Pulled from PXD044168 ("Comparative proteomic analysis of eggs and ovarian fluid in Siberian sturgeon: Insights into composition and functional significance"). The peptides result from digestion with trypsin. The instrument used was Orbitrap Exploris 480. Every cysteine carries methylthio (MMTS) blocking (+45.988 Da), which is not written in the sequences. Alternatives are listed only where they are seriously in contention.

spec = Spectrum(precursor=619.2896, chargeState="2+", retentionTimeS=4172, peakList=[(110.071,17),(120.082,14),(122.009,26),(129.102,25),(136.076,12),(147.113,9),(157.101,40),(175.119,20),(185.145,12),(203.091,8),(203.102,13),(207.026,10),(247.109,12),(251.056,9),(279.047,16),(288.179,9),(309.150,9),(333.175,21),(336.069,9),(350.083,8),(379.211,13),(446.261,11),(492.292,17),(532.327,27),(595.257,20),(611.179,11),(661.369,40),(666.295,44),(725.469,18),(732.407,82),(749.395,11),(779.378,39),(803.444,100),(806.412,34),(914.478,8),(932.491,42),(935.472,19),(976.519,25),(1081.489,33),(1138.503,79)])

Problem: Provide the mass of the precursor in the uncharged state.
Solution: By the relation M = (m/z − 1.00728) × 2, M is 1236.565 Da.

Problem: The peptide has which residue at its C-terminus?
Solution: Arginine (R).

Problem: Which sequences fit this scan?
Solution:
1) VGCEAAEMLLR 0.99

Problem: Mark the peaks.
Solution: 803.444 -> y7, 732.407 -> y6, 1138.503 -> y10, 932.491 -> y8, 661.369 -> y5, 1081.489 -> y9, 532.327 -> y4, 129.102 -> a2, 175.119 -> y1, 279.047 -> internal-CE, 207.026 -> internal-GC, 336.069 -> internal-GCE, 350.083 -> internal-CEA, 914.478 -> y8-18
Likely co-fragmented peptide: VAHALQEGLGVIACIGEK [z=3] - 147.113 -> y1, 333.175 -> y3, 379.211 -> b4, 446.261 -> y4, 492.292 -> b5, 595.257 -> y5, 666.295 -> y6, 749.395 -> b7, 779.378 -> y7, 806.412 -> b8, 935.472 -> y9, 976.519 -> b10